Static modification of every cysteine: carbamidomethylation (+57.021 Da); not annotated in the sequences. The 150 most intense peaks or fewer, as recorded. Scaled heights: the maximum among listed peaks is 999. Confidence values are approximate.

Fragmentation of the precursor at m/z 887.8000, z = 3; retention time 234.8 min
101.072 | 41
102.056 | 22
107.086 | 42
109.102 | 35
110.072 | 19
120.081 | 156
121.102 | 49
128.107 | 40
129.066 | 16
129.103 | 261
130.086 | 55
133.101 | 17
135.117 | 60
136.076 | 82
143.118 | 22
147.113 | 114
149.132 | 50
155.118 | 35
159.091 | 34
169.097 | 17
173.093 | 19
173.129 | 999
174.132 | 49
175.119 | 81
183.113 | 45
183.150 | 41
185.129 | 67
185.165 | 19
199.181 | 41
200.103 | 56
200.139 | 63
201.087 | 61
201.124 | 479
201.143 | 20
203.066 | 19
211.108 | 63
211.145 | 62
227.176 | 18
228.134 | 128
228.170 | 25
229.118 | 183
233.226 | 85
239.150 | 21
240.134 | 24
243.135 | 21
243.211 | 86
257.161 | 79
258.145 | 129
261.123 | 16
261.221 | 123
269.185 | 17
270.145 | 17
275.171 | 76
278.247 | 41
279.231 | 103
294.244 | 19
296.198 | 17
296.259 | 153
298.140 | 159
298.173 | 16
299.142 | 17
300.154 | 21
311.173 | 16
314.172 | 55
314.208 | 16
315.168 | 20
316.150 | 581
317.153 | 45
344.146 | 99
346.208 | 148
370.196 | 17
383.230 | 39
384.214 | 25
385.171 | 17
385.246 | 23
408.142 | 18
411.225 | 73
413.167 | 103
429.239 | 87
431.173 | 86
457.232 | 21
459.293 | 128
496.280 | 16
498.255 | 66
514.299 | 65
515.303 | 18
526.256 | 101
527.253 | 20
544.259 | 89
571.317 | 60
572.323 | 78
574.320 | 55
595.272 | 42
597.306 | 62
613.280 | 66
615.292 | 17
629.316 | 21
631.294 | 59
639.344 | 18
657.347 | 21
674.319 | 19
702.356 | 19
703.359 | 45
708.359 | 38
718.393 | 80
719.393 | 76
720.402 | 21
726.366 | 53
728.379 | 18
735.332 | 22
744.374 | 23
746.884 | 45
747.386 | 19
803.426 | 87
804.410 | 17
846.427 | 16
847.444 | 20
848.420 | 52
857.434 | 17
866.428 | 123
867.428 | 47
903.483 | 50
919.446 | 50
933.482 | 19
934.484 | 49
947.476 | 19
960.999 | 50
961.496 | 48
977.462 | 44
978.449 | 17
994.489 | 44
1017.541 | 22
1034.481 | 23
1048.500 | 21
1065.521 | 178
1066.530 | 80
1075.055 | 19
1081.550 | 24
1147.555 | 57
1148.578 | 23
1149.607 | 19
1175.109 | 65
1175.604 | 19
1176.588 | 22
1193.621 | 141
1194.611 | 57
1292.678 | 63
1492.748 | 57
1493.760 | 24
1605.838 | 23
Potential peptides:
1. [+42.0106]-NRSLDLDSIIAEVKAQYEDIAQK - firm
PTMs: acetylation on the N-terminus | Protein's organism: Homo sapiens | Precursor neutral mass: 2660.378 Da | Order taken from the database: N1-R2, S3-L4, S8-I9, A11-E12
Ions assigned: Imm-Q = 101.072 | Imm-E = 102.056 | a1+ = 129.066 | y1-H2O+ = 129.103 | y1-NH3+ = 130.086 | Imm-Y = 136.076 | y1+ = 147.113 | y2-H2O+ = 257.161 | y2-NH3+ = 258.145 | y2+ = 275.171 | internal SII-H2O = 296.198 | internal SLD-H2O = 298.140 | internal SLD-H2O iso1 = 299.142 | internal AEV = 300.154 | internal IAE = 314.172 | internal SII = 314.208 | internal SLD = 316.150 | internal SLD iso1 = 317.153 | internal DLD = 344.146 | y3+ = 346.208 | internal SIIA = 385.246 | internal YED = 408.142 | internal LDLD = 457.232 | y4+ = 459.293 | y5+ = 574.320 | y10++ = 597.306 | y12-H2O++ = 702.356 | y6+ = 703.359 | b13-NH3++ = 726.366 | y13++ = 746.884 | y13++ iso1 = 747.386 | y14++ = 803.426 | y7-H2O+ = 848.420 | y7+ = 866.428 | y7+ iso1 = 867.428 | y16++ = 903.483 | y17++ = 960.999 | y17++ iso1 = 961.496 | y8-NH3+ = 977.462 | y8+ = 994.489 | y18++ = 1017.541 | y9-NH3+ = 1048.500 | y9+ = 1065.521 | y9+ iso1 = 1066.530 | y19++ = 1075.055 | y21++ = 1175.109 | y21++ iso1 = 1175.604 | y10-NH3+ = 1176.588 | y10+ = 1193.621 | y11+ = 1292.678 | y13+ = 1492.748 | y13+ iso1 = 1493.760 | y14+ = 1605.838

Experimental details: The origin of the sample is Homo sapiens. Fragment ions were generated by HCD.